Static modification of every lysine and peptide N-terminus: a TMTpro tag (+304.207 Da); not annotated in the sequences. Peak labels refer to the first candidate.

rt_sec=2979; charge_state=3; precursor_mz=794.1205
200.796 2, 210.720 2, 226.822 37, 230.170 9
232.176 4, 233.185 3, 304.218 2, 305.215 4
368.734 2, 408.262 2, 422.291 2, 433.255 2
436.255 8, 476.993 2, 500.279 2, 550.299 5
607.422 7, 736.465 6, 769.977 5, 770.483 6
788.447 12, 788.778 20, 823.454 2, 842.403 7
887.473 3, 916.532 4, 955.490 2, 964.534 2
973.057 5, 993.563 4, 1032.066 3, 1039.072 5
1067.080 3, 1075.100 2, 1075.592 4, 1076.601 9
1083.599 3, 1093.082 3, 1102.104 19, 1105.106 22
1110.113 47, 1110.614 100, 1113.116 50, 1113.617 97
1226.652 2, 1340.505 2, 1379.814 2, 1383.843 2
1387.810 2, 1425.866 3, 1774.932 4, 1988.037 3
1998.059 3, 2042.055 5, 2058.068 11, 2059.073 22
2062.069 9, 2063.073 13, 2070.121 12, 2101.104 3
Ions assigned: 607.42 (y2), 304.22 (y2 2+), 736.47 (y3), 368.73 (y3 2+), 433.26 (y4 2+), 993.56 (y5), 1425.87 (y6), 769.98 (y7 2+), 973.06 (y10 2+), 436.26 (b1), 550.30 (b2), 842.40 (b4), 955.49 (b5), 1387.81 (b6), 887.47 (b9 2+), 964.53 (y10-NH3 2+), 408.26 (a1), 788.45 (parent-NH3 3+), 305.22 (whole tag), 770.48 (y7 2+ isotope), 788.78 (parent-NH3 3+ isotope)
Shortlist:
* MNYEIKQEEKR: 90%
Mods: only the fixed ones; Molecular formula: C86[13C]21H177N21[15N]6O30S; Calculated mass: 2379.3402 Da; Mass error: -0.2 ppm; Share of listed intensity explained: 17%; Order not shown by the fragments: Y3-E4, K10-R11

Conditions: The sample was digested using trypsin. For these measurements the instrument was Orbitrap Fusion Lumos.